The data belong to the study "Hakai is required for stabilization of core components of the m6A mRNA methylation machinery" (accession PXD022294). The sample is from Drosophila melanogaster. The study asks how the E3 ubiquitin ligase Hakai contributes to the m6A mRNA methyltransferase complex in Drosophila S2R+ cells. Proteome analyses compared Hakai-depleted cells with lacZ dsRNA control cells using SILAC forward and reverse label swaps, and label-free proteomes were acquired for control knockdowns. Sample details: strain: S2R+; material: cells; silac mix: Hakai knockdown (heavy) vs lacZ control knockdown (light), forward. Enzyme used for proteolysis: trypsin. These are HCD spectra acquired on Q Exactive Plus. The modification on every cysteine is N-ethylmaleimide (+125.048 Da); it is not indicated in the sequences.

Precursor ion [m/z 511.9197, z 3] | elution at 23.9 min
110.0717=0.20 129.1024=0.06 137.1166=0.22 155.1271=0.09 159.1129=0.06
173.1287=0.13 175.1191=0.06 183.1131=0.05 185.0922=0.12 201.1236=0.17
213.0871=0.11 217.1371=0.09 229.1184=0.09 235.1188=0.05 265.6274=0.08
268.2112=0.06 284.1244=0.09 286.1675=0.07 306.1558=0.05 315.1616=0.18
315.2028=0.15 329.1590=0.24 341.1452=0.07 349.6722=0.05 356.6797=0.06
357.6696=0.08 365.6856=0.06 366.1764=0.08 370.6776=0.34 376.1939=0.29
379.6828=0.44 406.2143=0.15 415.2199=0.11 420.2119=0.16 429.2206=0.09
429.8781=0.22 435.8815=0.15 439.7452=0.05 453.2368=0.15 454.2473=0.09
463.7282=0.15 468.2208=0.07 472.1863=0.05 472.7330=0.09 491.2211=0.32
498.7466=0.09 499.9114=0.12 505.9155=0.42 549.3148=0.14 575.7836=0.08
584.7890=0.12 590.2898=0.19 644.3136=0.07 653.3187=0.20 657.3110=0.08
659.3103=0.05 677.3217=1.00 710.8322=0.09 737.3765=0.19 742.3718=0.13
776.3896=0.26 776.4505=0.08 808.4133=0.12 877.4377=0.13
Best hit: LDHGPHTVSVDSNR
P(correct): 99%
Formula: C63H100N22O23; Theoretical neutral mass: 1532.7332 Da; Matched intensity: 61%; Bonds covered: 10 of 13; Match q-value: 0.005; Termini: one end was not made by the enzyme; Order not shown by the fragments: G4-H6, S12-N13
Interpreted peaks:
677.32 y6
379.68 b7^2
505.92 prec-H2O^3
370.68 b7-H2O^2
491.22 y4
376.19 y3
776.39 y7
329.16 b6^2
110.07 Imm-H
653.32 y12^2
590.29 y5
201.12 a2
420.21 b8-H2O^2
463.73 b9-H2O^2
435.88 y12^3
877.44 y8
584.79 y11^2
710.83 y13^2
472.73 b9^2
498.75 y9-H2O^2
429.22 b8^2
229.12 b2
575.78 y11-H2O^2
657.31 b6
366.18 b3
644.31 y12-H2O^2
175.12 y1
659.31 y6-H2O
235.12 int. PH